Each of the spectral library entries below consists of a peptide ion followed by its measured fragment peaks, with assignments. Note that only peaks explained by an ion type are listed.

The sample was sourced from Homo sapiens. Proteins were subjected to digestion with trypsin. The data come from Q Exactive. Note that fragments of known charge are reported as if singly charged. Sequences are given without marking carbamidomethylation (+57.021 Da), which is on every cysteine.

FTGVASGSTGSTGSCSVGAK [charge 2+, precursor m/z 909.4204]
1413.614,0.398 y16
1342.576,0.258 y15
1255.535,0.178 y14
1198.521,0.132 y13
1111.503,0.096 y12
1010.453,0.273 y11
953.431,0.184 y10
621.309,0.113 y6
545.278,0.077 b6-H2O
461.274,0.086 y5
374.241,0.105 y4
306.146,0.330 b3
288.135,0.907 b3-H2O
275.172,0.436 y3
258.145,0.335 y3-NH3
249.124,0.389 b2
231.113,0.362 b2-H2O
221.129,0.209 a2
147.113,0.394 y1
130.087,0.167 y1-NH3
129.103,1.000 y1-H2O
120.081,0.500 imm F
Confidence in the match: 99%

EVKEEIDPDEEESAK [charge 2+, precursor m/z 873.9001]
1390.565,0.065 y12
1373.571,0.041 y12-NH3
1261.533,0.107 y11
1132.492,0.072 y10
1019.418,0.225 y9
904.390,0.793 y8
886.387,0.022 y8-H2O
843.409,0.054 b7
721.823,0.042 b12^2+
692.308,0.122 y6
615.297,0.111 b5
600.217,0.020 int(PDEEE)
563.265,0.041 y5
486.259,0.117 b4
471.171,0.033 int(PDEE)
468.248,0.132 b4-H2O
434.222,0.051 y4
387.190,0.036 int(KEE)
369.178,0.026 int(KEE-H2O)
339.203,0.051 b3-H2O
326.173,0.024 int(IDP)
305.184,0.114 y3
218.150,0.040 y2
211.109,0.022 b2-H2O
201.124,0.112 a2
147.113,0.178 y1
130.086,0.083 y1-NH3
129.103,1.000 y1-H2O
102.056,0.023 a1
Confidence in the match: 99%

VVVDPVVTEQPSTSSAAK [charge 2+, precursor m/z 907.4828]
1401.715,0.082 y14
1205.588,0.264 y12
1106.537,0.462 y11
1005.476,0.083 y10
859.406,0.128 y9-NH3
748.383,0.691 y8
701.368,0.058 y14^2+
609.356,0.130 b6
510.295,0.164 b5
413.243,0.077 b4
314.171,0.135 int(VVD)
312.156,0.313 int(VDP)
296.197,0.221 int(PVV)
289.187,0.065 y3
218.151,0.094 y2
201.124,0.152 y2-NH3
199.145,1.000 b2
171.150,0.866 a2
147.113,0.292 y1
130.087,0.141 y1-NH3
129.103,0.424 y1-H2O
102.055,0.078 imm E
101.072,0.074 imm Q
Confidence in the match: 99%

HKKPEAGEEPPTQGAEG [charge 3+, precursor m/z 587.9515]
1486.724,0.561 b14
1468.715,0.115 b14-H2O
1103.551,0.498 b10
1085.534,0.137 b10-H2O
1006.498,0.977 b9
735.353,0.043 b14-NH3^2+
715.358,0.084 b13^2+
651.337,0.053 b12^2+
642.324,0.243 b12-H2O^2+
481.238,0.087 int(PPTQG)
439.228,0.086 b8^2+
424.221,0.044 int(PPTQ)
394.256,0.054 b3
346.197,0.043 b6^2+
298.140,0.040 int(PEA)
296.160,0.053 int(PPT)
278.151,0.158 int(PPT-H2O)
266.161,0.100 b2
258.108,0.221 y3-H2O
257.125,0.074 int(QGA)
205.082,0.152 y2
187.072,1.000 y2-H2O
110.072,0.471 imm H
102.055,0.514 imm E
101.072,0.482 imm Q
Confidence in the match: 98%

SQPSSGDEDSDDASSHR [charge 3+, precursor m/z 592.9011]
1464.531,0.130 y14
1290.457,0.038 y12
1118.423,0.105 y10
989.388,0.338 y9
874.368,0.427 y8
787.328,0.097 y7
781.304,0.217 y15^2+
772.289,0.056 y15-H2O^2+
732.774,0.139 y14^2+
689.252,0.118 y13^2+
672.307,0.294 y6
645.745,0.040 y12^2+
557.281,0.542 y5
550.715,0.057 y10-H2O^2+
486.244,0.399 y4
444.172,0.235 int(PSSGD)
399.213,0.199 y3
318.095,0.026 int(DSD)
312.178,0.119 y2
302.098,0.059 int(GDE)
260.088,0.103 int(SGD)
245.077,0.079 int(DE)
243.624,0.039 y4^2+
231.063,0.024 int(DD)
216.098,1.000 b2
203.066,0.037 int(DS)
199.072,0.243 b2-NH3
198.088,0.109 b2-H2O
188.103,0.062 a2
185.093,0.283 int(PS)
185.056,0.047 int(DS-H2O)
175.120,0.400 y1
175.072,0.085 int(SS)
173.056,0.033 int(GD)
167.082,0.107 int(PS-H2O)
159.076,0.058 int(AS)
157.097,0.295 int(PS-CO)
157.061,0.048 int(SS-H2O)
147.077,0.054 int(SS-CO)
145.061,0.047 int(SG)
110.071,0.091 imm H
102.055,0.106 imm E
Confidence in the match: 99%